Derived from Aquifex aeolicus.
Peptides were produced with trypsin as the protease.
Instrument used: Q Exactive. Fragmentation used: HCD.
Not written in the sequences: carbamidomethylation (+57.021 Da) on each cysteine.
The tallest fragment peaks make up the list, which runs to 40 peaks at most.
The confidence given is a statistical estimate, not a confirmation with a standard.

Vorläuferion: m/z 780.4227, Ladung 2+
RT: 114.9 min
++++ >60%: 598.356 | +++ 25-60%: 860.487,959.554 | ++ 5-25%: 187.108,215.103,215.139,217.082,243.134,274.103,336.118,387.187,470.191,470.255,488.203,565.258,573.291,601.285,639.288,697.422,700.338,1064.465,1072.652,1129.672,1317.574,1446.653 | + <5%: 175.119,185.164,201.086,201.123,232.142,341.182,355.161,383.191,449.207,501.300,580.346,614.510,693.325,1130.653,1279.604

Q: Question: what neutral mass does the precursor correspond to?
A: M = (m/z − 1.00728) × 2 = 1558.831 Da.

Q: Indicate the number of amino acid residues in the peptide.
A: 15 residues.

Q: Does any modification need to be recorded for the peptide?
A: Yes, this peptide carries deamidation on N3.

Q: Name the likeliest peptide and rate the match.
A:
1. DVN[+0.9840]TGLVYVPPASVK 95%

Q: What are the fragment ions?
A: a2 (187.11) | b2 (215.10) | int. N[+0.9840]T (217.08) | int. N[+0.9840]TG (274.10) | int. N[+0.9840]TGL (387.19) | b5-H2O (470.19) | b5 (488.20) | y5 (501.30) | a6 (573.29) | y6-H2O (580.35) | y6 (598.36) | b6 (601.29) | y7 (697.42) | b7 (700.34) | y8 (860.49) | y9 (959.55) | y10 (1072.65) | y11 (1129.67)

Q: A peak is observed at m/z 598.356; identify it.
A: You are looking at y6 at m/z 598.356, which corresponds to the last 6 residues (PPASVK), charge 1+.